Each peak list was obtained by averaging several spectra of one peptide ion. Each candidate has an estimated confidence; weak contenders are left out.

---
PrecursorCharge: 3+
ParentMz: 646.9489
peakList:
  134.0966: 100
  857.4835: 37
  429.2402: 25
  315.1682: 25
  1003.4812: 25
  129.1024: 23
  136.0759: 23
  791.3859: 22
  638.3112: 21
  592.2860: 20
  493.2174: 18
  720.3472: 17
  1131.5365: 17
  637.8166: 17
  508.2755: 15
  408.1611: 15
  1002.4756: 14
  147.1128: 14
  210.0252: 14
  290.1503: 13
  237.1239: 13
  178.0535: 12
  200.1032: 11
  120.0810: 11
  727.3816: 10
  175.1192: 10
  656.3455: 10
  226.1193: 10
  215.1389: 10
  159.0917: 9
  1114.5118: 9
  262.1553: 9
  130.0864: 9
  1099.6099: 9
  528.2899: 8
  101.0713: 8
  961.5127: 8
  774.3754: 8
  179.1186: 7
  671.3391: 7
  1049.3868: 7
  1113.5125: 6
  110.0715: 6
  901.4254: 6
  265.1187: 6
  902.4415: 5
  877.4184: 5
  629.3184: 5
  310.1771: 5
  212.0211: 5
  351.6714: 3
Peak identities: 136.0759 [immonium Y]; 791.3859 [y7]; 592.2860 [y5]; 493.2174 [y4]; 720.3472 [y6]; 237.1239 [a2]; 727.3816 [y7-CH4SO]; 175.1192 [y1]; 656.3455 [y6-CH4SO]; 528.2899 [y5-CH4SO]; 101.0713 [immonium Q]; 1049.3868 [b10]; 265.1187 [b2]
First choice: TYGYM[Oxidation]N[Deamidated]GSSAVAQVNM[Oxidation]GR, fairly confident
Modifications: oxidation on M5, deamidation on N6 and oxidation on M16
Elemental formula: C79H123N23O30S2
Intensity explained: 24%
Bond coverage: 7 of 17

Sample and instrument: Sample origin: Escherichia coli. Method used for fragmentation: HCD.